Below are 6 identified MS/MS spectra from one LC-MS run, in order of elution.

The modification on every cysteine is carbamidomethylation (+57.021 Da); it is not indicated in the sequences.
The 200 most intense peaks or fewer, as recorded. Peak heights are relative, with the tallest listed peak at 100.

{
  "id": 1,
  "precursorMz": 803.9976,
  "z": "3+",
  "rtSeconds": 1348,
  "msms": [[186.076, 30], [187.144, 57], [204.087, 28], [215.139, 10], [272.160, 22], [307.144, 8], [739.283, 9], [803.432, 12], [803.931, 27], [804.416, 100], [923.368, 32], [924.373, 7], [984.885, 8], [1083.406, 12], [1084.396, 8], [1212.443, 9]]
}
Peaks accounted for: 307.144 y2, 739.283 y6, 923.368 y8, 1083.406 y9, 1212.443 y10, 984.885 y16(2+), 215.139 b2, 272.160 b3, 187.144 a2, 924.373 y8 13C
Candidate: TLGAVKCDESHECPSGNTCCK, fairly confident

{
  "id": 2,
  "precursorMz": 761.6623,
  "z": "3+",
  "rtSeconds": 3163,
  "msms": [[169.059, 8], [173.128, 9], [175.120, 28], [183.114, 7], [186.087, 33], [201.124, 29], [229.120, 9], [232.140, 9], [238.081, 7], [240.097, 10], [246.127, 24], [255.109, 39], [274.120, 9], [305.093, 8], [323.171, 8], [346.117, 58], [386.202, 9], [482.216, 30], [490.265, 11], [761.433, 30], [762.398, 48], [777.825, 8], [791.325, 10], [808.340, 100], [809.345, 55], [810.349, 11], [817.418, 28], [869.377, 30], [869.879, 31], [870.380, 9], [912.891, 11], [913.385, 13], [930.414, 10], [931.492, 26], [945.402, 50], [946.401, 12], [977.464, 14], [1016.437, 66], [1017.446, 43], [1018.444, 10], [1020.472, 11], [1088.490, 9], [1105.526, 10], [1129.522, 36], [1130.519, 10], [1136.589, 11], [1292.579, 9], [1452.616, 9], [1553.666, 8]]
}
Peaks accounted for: 175.120 y1, 482.216 y3, 808.340 y6, 945.402 y7, 1016.437 y8, 1129.522 y9, 1292.579 y10, 1452.616 y11, 1553.666 y12, 869.377 y14(2+), 912.891 y15(2+), 186.087 b2, 346.117 b3, 169.059 b2-NH3, 173.128 int. LS-CO, 183.114 int. LS-H2O, 201.124 int. LS, 246.127 int. CL-CO, 274.120 int. CL, 809.345 y6 13C, 810.349 y6 13C2, 869.879 y14(2+) 13C, 870.380 y14(2+) 13C2, 913.385 y15(2+) 13C, 946.401 y7 13C, 1017.446 y8 13C, 1018.444 y8 13C2, 1130.519 y9 13C
Candidate: ANCLSPSTCYIAHPNDCFR, confident

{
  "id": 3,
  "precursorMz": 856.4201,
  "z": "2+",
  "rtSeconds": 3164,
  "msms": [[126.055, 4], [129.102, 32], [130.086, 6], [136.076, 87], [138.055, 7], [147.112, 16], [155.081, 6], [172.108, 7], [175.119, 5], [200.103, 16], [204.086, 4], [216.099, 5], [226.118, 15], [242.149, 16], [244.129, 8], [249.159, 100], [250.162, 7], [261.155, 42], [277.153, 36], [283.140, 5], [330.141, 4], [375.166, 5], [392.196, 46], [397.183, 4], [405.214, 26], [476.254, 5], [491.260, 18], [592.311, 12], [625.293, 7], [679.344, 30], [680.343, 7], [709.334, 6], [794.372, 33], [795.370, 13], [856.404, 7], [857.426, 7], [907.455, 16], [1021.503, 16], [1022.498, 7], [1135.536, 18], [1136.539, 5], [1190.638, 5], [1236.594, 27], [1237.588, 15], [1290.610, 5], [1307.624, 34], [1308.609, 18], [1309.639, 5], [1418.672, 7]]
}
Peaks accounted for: 147.112 y1, 261.155 y2, 392.196 y3, 491.260 y4, 592.311 y5, 679.344 y6, 794.372 y7, 907.455 y8, 1021.503 y9, 1135.536 y10, 1236.594 y11, 1307.624 y12, 277.153 b2, 405.214 b3, 476.254 b4, 129.102 y1-H2O, 130.086 y1-NH3, 244.129 y2-NH3, 375.166 y3-NH3, 1290.610 y12-NH3, 709.334 y13-H2O(2+), 249.159 a2, 172.108 int. QA-CO, 200.103 int. QA, 216.099 int. TN, 242.149 int. LQ, 330.141 int. TNN, 136.076 immonium Y, 250.162 a2 13C, 680.343 y6 13C, 795.370 y7 13C, 1022.498 y9 13C, 1136.539 y10 13C, 1237.588 y11 13C
Candidate: YLQATNNLDSTVMNK, confident

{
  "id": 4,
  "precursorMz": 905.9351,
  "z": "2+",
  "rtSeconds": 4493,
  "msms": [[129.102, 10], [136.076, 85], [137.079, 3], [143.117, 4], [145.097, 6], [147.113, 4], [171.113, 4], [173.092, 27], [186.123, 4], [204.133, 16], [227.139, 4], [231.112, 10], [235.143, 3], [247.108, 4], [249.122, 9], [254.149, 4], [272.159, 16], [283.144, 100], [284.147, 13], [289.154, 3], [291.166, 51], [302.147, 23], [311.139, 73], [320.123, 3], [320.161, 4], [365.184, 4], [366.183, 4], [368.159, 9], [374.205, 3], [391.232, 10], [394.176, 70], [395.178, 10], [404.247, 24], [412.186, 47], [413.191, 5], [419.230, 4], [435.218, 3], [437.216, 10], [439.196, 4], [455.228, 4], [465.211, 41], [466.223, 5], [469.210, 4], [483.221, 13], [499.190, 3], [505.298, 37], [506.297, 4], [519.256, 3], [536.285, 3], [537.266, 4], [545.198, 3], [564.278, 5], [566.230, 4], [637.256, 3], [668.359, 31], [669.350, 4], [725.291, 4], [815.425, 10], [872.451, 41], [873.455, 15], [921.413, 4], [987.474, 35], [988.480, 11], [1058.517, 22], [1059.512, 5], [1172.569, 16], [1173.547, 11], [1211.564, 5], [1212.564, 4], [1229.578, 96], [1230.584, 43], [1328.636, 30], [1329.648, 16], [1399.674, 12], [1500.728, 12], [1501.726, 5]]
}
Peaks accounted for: 147.113 y1, 204.133 y2, 291.166 y3, 404.247 y4, 505.298 y5, 668.359 y6, 815.425 y7, 872.451 y8, 987.474 y9, 1058.517 y10, 1172.569 y11, 1229.578 y12, 1328.636 y13, 1399.674 y14, 1500.728 y15, 311.139 b2, 412.186 b3, 483.221 b4, 129.102 y1-H2O, 186.123 y2-H2O, 1211.564 y12-H2O, 394.176 b3-H2O, 465.211 b4-H2O, 564.278 b5-H2O, 921.413 b9-H2O, 283.144 a2, 455.228 a4, 143.117 int. AV-CO, 145.097 int. TA-CO, 171.113 int. AV, 173.092 int. TA, 231.112 int. FT-H2O, 249.122 int. FT, 254.149 int. TAV-H2O, 272.159 int. TAV, 302.147 int. FTA-H2O, 320.123 int. DGF, 320.161 int. FTA, 368.159 int. GFY, 419.230 int. FTAV, 469.210 int. GFYT, 136.076 immonium Y, 137.079 immonium Y 13C, 284.147 a2 13C, 395.178 b3-H2O 13C, 413.191 b3 13C, 506.297 y5 13C, 873.455 y8 13C, 988.480 y9 13C, 1059.512 y10 13C, 1212.564 y12-H2O 13C, 1230.584 y12 13C, 1329.648 y13 13C, 1501.726 y15 13C
Candidate: YFTAVGNADGFYTLSGK, confident

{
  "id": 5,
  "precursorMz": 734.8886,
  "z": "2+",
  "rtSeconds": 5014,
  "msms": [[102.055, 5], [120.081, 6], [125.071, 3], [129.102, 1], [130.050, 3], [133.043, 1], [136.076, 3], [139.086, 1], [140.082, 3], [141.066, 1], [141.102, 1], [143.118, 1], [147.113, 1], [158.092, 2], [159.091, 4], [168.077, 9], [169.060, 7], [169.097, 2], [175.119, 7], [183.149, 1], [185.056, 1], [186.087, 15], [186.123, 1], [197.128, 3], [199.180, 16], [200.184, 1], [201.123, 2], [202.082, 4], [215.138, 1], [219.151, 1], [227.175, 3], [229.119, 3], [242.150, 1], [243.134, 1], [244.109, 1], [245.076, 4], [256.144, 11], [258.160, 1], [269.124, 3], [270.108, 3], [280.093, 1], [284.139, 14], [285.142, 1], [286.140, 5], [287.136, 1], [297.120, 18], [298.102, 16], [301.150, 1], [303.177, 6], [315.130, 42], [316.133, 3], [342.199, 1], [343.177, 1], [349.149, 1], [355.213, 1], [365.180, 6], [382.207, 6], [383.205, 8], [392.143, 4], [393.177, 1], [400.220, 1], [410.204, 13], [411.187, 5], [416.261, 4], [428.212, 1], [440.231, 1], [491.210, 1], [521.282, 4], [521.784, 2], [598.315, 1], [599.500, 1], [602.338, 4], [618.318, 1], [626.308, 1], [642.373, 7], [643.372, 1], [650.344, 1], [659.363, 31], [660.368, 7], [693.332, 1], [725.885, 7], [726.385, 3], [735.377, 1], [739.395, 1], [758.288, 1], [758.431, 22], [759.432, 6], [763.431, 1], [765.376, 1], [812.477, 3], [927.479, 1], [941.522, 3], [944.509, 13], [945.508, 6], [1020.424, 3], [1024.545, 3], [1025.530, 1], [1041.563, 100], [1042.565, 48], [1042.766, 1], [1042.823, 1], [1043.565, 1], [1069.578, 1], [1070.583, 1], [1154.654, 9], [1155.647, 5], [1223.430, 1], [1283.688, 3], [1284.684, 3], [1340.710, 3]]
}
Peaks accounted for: 175.119 y1, 303.177 y3, 416.261 y4, 602.338 y5, 659.363 y6, 758.431 y7, 944.509 y8, 1041.563 y9, 521.282 y9(2+), 1154.654 y10, 1283.688 y11, 1340.710 y12, 186.087 b2, 315.130 b3, 428.212 b4, 927.479 y8-NH3, 1024.545 y9-NH3, 168.077 b2-H2O, 169.060 b2-NH3, 297.120 b3-H2O, 298.102 b3-NH3, 410.204 b4-H2O, 411.187 b4-NH3, 693.332 b6-H2O, 158.092 a2, 287.136 a3, 400.220 a4, 725.885 prec-H2O(2+), 215.138 int. EL-CO, 242.150 int. IGA, 243.134 int. EL, 244.109 int. GW, 256.144 int. PW-CO, 284.139 int. PW, 343.177 int. WVG, 383.205 int. PWV, 440.231 int. PWVG, 626.308 int. PWVGW, 739.395 int. PWVGWI, 102.055 immonium E, 159.091 immonium W, 285.142 int. PW 13C, 316.133 b3 13C, 521.784 y9(2+) 13C, 660.368 y6 13C, 726.385 prec-H2O(2+) 13C, 759.432 y7 13C, 945.508 y8 13C, 1042.565 y9 13C, 1043.565 y9 13C2, 1284.684 y11 13C
Candidate: QGELPWVGWIGAR, confident

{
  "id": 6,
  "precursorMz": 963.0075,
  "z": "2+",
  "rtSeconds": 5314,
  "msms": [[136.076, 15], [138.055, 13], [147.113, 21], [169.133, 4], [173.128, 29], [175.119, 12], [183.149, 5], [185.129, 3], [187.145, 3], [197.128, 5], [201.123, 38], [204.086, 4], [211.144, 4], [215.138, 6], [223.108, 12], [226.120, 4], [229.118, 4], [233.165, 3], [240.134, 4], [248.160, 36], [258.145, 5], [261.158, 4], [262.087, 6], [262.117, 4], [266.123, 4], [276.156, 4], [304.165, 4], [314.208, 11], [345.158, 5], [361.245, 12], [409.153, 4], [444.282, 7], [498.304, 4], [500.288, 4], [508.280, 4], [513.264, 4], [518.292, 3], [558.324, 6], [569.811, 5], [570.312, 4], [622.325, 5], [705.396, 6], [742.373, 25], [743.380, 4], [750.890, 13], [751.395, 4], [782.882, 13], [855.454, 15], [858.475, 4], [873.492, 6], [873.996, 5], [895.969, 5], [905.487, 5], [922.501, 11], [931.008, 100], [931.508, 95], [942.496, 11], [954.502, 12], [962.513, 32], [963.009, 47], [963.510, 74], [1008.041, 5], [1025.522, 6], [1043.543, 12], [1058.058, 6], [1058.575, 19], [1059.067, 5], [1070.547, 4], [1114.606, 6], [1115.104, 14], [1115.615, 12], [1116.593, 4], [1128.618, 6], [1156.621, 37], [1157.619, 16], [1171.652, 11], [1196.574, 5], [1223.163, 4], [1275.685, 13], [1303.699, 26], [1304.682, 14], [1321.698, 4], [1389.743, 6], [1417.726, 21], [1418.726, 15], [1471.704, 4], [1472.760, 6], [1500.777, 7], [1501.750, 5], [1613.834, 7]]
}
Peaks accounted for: 147.113 y1, 248.160 y2, 361.245 y3, 508.280 y4, 622.325 y5, 1070.547 y9, 905.487 y15(2+), 229.118 b2, 498.304 b4, 742.373 b6, 855.454 b7, 942.496 b8, 1043.543 b9, 1156.621 b10, 1303.699 b11, 1417.726 b12, 782.882 b13(2+), 444.282 y4-CH4SO, 558.324 y5-CH4SO, 705.396 y6-CH4SO, 873.492 y15-CH4SO(2+), 1025.522 b9-H2O, 513.264 b9-H2O(2+), 569.811 b10-H2O(2+), 1500.777 b13-CH4SO, 201.123 a2, 314.208 a3, 1389.743 a12, 931.008 prec-CH4SO(2+), 954.502 prec-NH3(2+), 963.009 prec(2+), 187.145 int. TL-CO, 197.128 int. TL-H2O, 215.138 int. TL, 233.165 int. LF-CO, 261.158 int. LF, 262.087 int. NM[Oxidation], 262.117 int. FN, 409.153 int. FNM[Oxidation], 570.312 b10-H2O(2+) 13C, 743.380 b6 13C, 873.996 y15-CH4SO(2+) 13C, 931.508 prec-CH4SO(2+) 13C, 963.510 prec(2+) 13C, 1157.619 b10 13C, 1418.726 b12 13C
Candidate: DLIREDISTLFNM[Oxidation]LTK, confident

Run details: In terms of species, the sample is from Dreissena polymorpha. Digested with trypsin. Recorded on Q Exactive HF.